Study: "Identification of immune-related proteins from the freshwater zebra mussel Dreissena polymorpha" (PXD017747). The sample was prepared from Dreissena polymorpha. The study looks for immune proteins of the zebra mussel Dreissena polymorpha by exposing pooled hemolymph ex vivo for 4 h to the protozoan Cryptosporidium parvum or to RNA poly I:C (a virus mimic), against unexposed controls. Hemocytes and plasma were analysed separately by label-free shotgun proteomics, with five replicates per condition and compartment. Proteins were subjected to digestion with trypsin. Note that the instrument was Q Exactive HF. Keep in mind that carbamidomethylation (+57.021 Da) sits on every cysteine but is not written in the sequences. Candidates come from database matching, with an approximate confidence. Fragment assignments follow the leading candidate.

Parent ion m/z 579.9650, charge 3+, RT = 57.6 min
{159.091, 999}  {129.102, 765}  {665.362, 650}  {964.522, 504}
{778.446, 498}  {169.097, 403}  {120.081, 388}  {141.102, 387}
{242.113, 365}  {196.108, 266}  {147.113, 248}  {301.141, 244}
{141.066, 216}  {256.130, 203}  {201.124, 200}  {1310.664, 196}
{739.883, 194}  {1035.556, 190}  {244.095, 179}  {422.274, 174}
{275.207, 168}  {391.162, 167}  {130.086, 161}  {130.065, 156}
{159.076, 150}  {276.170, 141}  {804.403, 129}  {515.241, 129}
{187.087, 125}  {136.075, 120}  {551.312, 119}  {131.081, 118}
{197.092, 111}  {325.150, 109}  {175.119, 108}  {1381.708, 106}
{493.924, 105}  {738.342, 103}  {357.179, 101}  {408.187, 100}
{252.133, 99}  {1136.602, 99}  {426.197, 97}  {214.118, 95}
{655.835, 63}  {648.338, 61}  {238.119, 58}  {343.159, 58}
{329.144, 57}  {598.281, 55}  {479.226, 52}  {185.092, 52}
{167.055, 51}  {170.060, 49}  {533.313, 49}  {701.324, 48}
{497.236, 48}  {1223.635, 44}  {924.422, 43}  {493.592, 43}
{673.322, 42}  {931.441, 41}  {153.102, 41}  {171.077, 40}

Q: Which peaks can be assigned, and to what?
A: y1 +K (147.11) | y2 +K (275.21) | y3 +F (422.27) | y4 +E (551.31) | y5 +N (665.36) | y6 +I (778.45) | y7 +W (964.52) | y8 +A (1035.56) | y9 +T (1136.60) | y10 +S (1223.64) | y11 +S (1310.66) | y11++ (655.84) | y12 +A (1381.71) | y13++ +P (739.88) | y13+++ (493.59) | b2 +GT (159.08) | b4 +TP (357.18) | b6 +AS (515.24) | y1-H2O (129.10) | y1-NH3 (130.09) | y4-H2O (533.31) | y5-NH3 (648.34) | b2-H2O (141.07) | b3-H2O (242.11) | b6-H2O (497.24) | a2 (131.08) | internal PA-CO (141.10) | internal PA (169.10) | internal PAS-H2O (238.12) | internal PAS (256.13) | internal FK (276.17) | internal PASS (343.16) | internal NEF (391.16) | imm F (120.08) | imm W (159.09)

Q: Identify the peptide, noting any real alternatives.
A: {"GTTPASSTAWINEFKK": "99%"}